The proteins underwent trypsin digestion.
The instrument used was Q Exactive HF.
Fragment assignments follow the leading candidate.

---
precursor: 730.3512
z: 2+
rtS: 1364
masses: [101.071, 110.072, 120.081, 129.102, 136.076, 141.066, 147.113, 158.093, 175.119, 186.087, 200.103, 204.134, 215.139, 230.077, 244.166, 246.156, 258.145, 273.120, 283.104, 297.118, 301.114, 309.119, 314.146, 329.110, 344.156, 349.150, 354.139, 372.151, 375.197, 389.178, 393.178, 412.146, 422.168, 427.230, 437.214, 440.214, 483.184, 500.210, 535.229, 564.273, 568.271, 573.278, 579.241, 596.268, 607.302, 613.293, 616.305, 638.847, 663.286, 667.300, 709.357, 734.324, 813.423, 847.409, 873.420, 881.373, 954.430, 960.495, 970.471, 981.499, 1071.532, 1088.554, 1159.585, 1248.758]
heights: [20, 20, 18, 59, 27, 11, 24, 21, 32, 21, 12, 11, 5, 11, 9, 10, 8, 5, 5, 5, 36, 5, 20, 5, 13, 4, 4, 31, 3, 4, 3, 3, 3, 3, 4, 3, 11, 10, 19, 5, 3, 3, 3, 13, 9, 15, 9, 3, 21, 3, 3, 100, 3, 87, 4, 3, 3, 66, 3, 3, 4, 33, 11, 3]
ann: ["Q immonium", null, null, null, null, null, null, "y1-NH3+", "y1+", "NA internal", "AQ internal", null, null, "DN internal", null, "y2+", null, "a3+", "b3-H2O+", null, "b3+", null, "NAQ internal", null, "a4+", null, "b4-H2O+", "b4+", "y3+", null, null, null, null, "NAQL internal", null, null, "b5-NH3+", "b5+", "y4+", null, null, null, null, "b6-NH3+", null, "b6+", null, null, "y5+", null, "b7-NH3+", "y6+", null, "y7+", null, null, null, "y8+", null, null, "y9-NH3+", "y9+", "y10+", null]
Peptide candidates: {"ADNAQLIAQC(+57.02)EAR": "99%"}
Modified residues: carbamidomethylation on C10
Formula: C58H98N20O22S
Calculated mass: 1458.6885 Da
Explained intensity: 69%
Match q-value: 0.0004
Measured neutral mass: 1458.688 Da
Residues whose order the peaks leave open: A1-N3